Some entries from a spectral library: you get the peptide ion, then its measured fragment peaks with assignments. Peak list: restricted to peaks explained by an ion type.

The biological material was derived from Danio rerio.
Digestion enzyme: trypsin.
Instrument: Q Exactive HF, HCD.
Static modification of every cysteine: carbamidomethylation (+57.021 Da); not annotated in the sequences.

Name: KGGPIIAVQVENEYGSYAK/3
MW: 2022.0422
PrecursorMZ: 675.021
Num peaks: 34
129.103 345 y1-H2O
136.076 310 imm Y
147.114 291 y1
186.123 115 b2
200.140 107 y2-H2O
201.124 218 y2-NH3
218.152 123 y2
228.135 227 int(VQ)
229.119 127 int(VE)
283.688 119 b6(2+)
299.174 152 int(AVQ)
319.206 241 b7(2+)
368.740 276 b8(2+)
381.215 141 y3
453.282 280 b5
468.243 104 y4
525.266 353 y5
566.369 507 b6
609.409 136 a7
635.287 102 y11-H2O(2+)
637.404 999 b7
688.333 507 y6
736.475 693 b8
817.373 261 y7
864.534 837 b9
931.413 778 y8
963.602 239 b10
1042.446 183 y9-H2O
1043.421 206 y9-NH3
1060.455 591 y9
1142.507 124 y10-NH3
1159.540 470 y10
1270.561 132 y11-NH3
1287.575 101 y11
Estimated confidence: 0.99